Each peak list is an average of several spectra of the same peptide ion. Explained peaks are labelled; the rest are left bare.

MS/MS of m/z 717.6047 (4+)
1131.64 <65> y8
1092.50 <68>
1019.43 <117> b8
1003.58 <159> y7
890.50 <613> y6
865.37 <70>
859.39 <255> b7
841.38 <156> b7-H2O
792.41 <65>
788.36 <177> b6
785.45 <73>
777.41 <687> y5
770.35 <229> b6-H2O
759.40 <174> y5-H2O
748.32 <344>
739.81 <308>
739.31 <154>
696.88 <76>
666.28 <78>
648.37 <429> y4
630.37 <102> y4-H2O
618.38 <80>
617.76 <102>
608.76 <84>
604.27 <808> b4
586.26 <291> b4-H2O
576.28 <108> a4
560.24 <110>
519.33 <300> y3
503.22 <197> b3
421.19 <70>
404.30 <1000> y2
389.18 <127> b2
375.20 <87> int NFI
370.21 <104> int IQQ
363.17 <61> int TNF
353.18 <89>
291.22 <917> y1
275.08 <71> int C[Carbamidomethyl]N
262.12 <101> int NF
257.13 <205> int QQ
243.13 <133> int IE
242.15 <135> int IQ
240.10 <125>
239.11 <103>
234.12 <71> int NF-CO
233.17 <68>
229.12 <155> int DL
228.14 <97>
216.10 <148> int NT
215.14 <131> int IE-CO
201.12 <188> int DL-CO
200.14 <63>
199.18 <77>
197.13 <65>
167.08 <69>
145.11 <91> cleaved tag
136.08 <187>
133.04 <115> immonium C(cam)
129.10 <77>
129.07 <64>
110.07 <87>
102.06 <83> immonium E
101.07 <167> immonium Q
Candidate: [iTRAQ4plex]-EDNTPSAC[Carbamidomethyl]NTNFIQQIIEEDLK[iTRAQ4plex]
Probability correct: 99%
Intensity explained: 76%
Backbone bonds with an ion: 14 of 21

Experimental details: Organism(s): Plasmodium falciparum. The fragments were produced by HCD.